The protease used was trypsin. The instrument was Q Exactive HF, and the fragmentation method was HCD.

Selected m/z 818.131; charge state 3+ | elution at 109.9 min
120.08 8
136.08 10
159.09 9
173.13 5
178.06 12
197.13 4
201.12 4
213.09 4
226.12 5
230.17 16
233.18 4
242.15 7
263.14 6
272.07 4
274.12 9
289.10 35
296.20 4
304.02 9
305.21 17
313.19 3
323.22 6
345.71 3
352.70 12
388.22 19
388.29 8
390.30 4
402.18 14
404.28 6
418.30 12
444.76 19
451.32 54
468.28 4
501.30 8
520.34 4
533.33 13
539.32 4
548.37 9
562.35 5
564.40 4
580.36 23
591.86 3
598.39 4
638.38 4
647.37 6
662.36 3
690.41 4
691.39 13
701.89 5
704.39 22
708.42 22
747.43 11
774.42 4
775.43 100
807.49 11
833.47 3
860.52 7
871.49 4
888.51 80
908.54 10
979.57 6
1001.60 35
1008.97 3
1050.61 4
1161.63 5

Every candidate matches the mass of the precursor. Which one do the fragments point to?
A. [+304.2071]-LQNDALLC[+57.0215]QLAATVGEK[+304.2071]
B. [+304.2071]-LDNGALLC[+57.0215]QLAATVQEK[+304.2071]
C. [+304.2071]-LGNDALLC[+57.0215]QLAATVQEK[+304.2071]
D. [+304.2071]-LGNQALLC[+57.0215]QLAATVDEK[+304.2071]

Selected: B, [+304.2071]-LDNGALLC[+57.0215]QLAATVQEK[+304.2071].

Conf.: 0.99
Peak assignments: 173.13 int(TV-CO) | 201.12 int(TV) | 242.15 int(QL) | 274.12 int(LC[+57.0215]) | 289.10 int(C[+57.0215]Q) | 305.21 cleaved tag | 313.19 int(QLA) | 345.71 y3-H2O^2 | 390.30 a1 | 402.18 int(LC[+57.0215]Q) | 418.30 b1 | 451.32 y1 | 533.33 b2 | 562.35 y2-H2O | 580.36 y2 | 647.37 b3 | 690.41 y3-H2O | 691.39 y3-NH3 | 704.39 b4 | 708.42 y3 | 747.43 a5 | 774.42 y11-NH3^2 | 775.43 b5 | 807.49 y4 | 860.52 a6 | 871.49 b6-NH3 | 888.51 b6 | 908.54 y5 | 979.57 y6 | 1001.60 b7 | 1050.61 y7 | 1161.63 b8